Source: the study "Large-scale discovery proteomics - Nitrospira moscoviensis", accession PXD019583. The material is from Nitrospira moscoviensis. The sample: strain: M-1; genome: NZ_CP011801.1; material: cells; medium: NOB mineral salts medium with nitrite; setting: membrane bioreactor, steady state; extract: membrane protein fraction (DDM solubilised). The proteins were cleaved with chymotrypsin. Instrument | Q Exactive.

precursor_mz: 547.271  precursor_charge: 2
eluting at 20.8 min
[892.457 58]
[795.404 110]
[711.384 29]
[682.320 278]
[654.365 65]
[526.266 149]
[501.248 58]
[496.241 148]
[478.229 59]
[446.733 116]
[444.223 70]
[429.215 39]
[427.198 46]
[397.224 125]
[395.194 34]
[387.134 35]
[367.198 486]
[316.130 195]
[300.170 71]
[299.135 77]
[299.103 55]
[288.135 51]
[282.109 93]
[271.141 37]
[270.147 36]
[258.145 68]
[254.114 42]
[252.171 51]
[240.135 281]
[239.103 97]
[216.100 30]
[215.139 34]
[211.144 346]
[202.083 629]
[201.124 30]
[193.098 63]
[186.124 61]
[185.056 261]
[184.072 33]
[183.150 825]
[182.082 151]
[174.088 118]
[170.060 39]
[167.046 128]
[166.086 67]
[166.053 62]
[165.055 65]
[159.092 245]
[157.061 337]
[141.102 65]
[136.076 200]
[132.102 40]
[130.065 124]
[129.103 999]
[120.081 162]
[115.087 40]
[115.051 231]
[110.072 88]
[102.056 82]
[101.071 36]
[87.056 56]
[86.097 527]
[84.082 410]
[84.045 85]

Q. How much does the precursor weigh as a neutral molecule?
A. Neutral mass = 2 × (m/z − 1.00728) = 1092.527 Da.

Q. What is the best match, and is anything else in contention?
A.
  SNPLWEKGY | high

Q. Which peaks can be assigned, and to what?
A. b2 = 202.083; immonium L/I = 86.097; y3 = 367.198; immonium K-NH3 = 84.082; y5 = 682.320; b2-NH3 = 185.056; immonium W = 159.092; immonium Y = 136.076; y1 = 182.082; internal PLWE = 526.266; y4 = 496.241; internal PLW = 397.224; a2 = 174.088; y7++ = 446.733; y6 = 795.404; y2 = 239.103; b3-NH3 = 282.109; immonium E-H2O = 84.045; immonium E = 102.056; b3 = 299.135; internal WEK = 444.223; internal PLWEK = 654.365; y4-H2O = 478.229; internal WEKG = 501.248; y7 = 892.457; immonium N = 87.056; internal LWE = 429.215; a3 = 271.141; b4-NH3 = 395.194; b2-H2O = 184.072; internal PLWEKG = 711.384

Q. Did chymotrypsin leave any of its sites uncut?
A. Count: 2. Location: after L4 and W5.